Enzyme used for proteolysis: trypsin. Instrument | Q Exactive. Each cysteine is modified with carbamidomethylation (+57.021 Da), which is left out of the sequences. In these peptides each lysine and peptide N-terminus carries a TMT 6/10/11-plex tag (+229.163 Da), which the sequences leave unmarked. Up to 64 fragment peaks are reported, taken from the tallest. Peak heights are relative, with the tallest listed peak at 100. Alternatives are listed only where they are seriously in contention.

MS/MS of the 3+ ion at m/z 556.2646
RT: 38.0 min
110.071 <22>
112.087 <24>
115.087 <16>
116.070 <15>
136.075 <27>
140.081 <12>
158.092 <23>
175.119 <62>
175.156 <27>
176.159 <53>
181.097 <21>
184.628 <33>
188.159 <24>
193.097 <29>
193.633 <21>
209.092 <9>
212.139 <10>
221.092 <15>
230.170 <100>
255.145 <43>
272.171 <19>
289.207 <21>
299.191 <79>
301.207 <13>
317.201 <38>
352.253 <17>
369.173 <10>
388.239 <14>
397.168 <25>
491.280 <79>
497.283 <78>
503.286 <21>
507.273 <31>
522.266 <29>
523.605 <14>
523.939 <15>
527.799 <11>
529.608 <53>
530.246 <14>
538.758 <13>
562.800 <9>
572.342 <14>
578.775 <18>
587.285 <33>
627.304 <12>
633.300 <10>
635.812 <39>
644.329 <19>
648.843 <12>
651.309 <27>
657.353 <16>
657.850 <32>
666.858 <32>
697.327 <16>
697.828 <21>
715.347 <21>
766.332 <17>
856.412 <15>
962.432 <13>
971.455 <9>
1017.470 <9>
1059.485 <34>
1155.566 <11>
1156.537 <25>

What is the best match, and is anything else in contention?
S(ph)PPPGRDESYPR (almost certain)

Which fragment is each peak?
112.087 → immonium R-NH3
136.075 → immonium Y
158.092 → y1-NH3
175.119 → y1
230.170 → whole tag
255.145 → y2-NH3
272.171 → y2
369.173 → a1
397.168 → b1
522.266 → y4
523.605 → prec-H3PO4+++
523.939 → prec-H3PO4+++ M+1
530.246 → y9-NH3++
538.758 → y9++
578.775 → y10-NH3++
587.285 → y10++
627.304 → y11-NH3++
633.300 → y5-H2O
635.812 → y11++
651.309 → y5
766.332 → y6
962.432 → y8-NH3
1059.485 → y9-NH3
1156.537 → y10-NH3

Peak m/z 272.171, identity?
That peak, m/z 272.171, is y2: the last 2 residues (PR), charge 1+.